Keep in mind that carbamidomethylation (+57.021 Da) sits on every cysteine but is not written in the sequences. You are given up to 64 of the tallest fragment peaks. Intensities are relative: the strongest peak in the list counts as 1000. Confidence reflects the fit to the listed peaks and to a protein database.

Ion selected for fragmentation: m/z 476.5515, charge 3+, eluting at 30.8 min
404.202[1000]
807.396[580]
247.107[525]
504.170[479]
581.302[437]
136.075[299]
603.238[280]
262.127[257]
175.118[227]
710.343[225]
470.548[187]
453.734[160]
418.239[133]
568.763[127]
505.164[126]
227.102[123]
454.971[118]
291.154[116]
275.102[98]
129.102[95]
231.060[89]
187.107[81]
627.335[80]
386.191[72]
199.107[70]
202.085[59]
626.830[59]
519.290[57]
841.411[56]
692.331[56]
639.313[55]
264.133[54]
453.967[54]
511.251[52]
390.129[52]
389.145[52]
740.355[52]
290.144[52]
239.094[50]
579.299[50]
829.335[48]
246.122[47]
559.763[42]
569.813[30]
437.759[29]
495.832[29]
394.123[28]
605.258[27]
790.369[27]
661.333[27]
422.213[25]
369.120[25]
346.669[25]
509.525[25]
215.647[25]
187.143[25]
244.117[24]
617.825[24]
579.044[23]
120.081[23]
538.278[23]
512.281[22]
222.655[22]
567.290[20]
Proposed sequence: QYDDVPEYKDR (99%)
Modifications: none; Elemental formula: C62H90N16O23; Calculated mass: 1426.6365 Da; Protein: CD166 antigen (ALCAM, Q13740)
Matched peaks:
- y6(2+), 404.20
- y6, 807.40
- b4-18, 504.17
- y4, 581.30
- imm Y, 136.08
- b5-18, 603.24
- y1, 175.12
- y5, 710.34
- prec-18(3+), 470.55
- y7(2+), 453.73
- y3, 418.24
- y9(2+), 568.76
- internal-PE, 227.10
- y4(2+), 291.15
- b2-17, 275.10
- internal-DD, 231.06
- internal-PE-28, 199.11
- y5-18, 692.33
- a2, 264.13
- y8(2+), 511.25
- b3-17, 390.13
- b3-18, 389.15
- y2, 290.14
- b7-18, 829.34
- internal-YDD, 394.12
- y6-17, 790.37
- y5-18(2+), 346.67

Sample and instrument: Sample species: Homo sapiens. Fragment ions were generated by HCD.